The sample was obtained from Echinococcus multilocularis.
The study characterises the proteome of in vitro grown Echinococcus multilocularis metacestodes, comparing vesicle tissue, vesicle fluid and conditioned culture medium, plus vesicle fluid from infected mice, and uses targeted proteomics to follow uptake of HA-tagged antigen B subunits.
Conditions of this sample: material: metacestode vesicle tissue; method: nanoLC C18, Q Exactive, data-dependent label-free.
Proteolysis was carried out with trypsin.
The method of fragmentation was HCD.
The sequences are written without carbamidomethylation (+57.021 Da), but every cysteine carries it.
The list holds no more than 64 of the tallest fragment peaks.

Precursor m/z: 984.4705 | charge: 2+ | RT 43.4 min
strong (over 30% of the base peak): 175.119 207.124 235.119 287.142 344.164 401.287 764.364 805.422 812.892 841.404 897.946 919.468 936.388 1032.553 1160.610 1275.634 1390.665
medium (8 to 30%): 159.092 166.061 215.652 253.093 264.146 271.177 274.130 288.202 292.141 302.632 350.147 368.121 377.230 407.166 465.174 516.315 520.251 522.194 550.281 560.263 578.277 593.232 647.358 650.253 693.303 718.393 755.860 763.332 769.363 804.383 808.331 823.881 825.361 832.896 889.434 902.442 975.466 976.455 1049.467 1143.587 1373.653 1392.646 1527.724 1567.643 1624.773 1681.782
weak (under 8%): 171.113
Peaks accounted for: 175.119 y1 +R, 288.202 y2 +L, 401.287 y3 +L, 516.315 y4 +D, 647.358 y5 +M, 718.393 y6 +A, 805.422 y7 +S, 919.468 y8 +N, 1032.553 y9 +I, 1160.610 y10 +Q, 1275.634 y11 +D, 1390.665 y12 +D, 1527.724 y13 +H, 764.364 y13++, 1624.773 y14 +P, 812.892 y14++, 1681.782 y15 +G, 841.404 y15++, 897.946 y16++ +L, 287.142 b2 +(ac)-ML, 344.164 b3 +G, 578.277 b5 +PH, 693.303 b6 +D, 808.331 b7 +D, 936.388 b8 +Q, 1049.467 b9 +I, 1567.643 b14, 271.177 y2-NH3, 902.442 y8-NH3, 1143.587 y10-NH3, 1373.653 y12-NH3, 755.860 y13-NH3++, 804.383 y14-NH3++, 832.896 y15-NH3++, 889.434 y16-NH3++, 560.263 b5-H2O, 550.281 a5, 975.466 precursor-H2O++, 171.113 int LG, 207.124 int PH-CO, 235.119 int PH, 253.093 int HD, 292.141 int GPH, 350.147 int PHD, 368.121 int HDD, 407.166 int GPHD, 465.174 int PHDD, 593.232 int PHDDQ
Possible peptides:
1. (ac)-MLGPHDDQINSAMDLLR: confident, 99%
Error: +1.2 ppm; Share of listed intensity explained: 87%; Cleavages seen: 16 of 16; Protein: F-actin-capping protein subunit beta (EmuJ_000772300, A0A068YA57); Taxon: Echinococcus multilocularis; Measured neutral mass: 1966.926 Da; Residues whose order the peaks leave open: none